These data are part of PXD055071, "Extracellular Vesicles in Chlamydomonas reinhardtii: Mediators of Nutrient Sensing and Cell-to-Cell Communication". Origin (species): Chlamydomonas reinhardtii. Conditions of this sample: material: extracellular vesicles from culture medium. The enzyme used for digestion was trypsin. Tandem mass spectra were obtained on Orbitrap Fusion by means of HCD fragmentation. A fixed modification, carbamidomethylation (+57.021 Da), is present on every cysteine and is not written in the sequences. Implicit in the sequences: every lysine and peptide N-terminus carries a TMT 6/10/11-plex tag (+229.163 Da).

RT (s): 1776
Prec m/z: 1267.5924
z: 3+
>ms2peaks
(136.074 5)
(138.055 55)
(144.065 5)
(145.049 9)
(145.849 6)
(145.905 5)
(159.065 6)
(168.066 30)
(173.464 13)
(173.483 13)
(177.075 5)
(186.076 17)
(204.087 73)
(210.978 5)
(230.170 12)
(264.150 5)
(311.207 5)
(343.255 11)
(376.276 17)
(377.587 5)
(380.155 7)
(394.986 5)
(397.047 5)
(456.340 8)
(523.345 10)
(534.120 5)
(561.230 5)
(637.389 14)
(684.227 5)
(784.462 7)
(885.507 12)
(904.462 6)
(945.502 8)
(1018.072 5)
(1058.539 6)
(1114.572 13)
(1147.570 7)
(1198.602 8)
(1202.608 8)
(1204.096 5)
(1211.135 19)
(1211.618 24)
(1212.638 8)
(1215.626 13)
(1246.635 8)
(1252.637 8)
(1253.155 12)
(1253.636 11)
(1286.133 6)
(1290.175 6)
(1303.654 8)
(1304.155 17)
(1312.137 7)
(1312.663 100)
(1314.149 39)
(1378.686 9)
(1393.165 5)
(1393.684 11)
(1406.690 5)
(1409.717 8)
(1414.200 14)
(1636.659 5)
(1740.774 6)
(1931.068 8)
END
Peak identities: no ion series assigned
Likeliest peptide: unknown
Neutral mass: 3799.755 Da